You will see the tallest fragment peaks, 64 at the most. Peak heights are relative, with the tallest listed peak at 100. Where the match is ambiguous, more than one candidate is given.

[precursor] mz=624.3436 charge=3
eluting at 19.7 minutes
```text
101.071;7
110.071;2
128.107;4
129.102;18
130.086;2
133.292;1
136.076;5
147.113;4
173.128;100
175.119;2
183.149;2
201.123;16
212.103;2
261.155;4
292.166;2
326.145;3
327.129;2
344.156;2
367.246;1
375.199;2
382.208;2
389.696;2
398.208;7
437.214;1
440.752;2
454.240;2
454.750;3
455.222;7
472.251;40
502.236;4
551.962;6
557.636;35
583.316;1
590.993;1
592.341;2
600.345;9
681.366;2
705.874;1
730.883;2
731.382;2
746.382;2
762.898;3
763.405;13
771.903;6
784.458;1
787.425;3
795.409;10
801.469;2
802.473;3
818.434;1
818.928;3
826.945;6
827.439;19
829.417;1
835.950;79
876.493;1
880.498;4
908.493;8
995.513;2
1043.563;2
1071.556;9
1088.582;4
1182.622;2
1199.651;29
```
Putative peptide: TVPIREQGNIYKPNNK
P(correct): 0.99
Elemental formula: C82H135N25O25 | Calculated mass: 1870.0061 Da | Cleavages seen: 10 of 15 | Observed mass: 1870.009 Da
Assignments:
147.113: y1
261.155: y2
375.199: y3
472.251: y4
600.345: y5
763.405: y6
382.208: y6²⁺
876.493: y7
730.883: y12²⁺
787.425: y13²⁺
835.950: y14²⁺
557.636: y14³⁺
201.123: b2
129.102: y1-H2O
130.086: y1-NH3
454.240: y4-H2O
455.222: y4-NH3
583.316: y5-NH3
292.166: y5-NH3²⁺
746.382: y6-NH3
826.945: y14-H2O²⁺
827.439: y14-NH3²⁺
173.128: a2
212.103: internal PN
326.145: internal PNN
367.246: internal PIR
681.366: internal PIREQG
101.071: imm(Q)
136.076: imm(Y)
731.382: y12²⁺+i

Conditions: Organism(s): Homo sapiens. Sample conditions: material: right atrium biopsy; clinical group: mitral valve regurgitation; fraction: 1. Digested with trypsin. Instrument used: Q Exactive. Fragmentation used: HCD.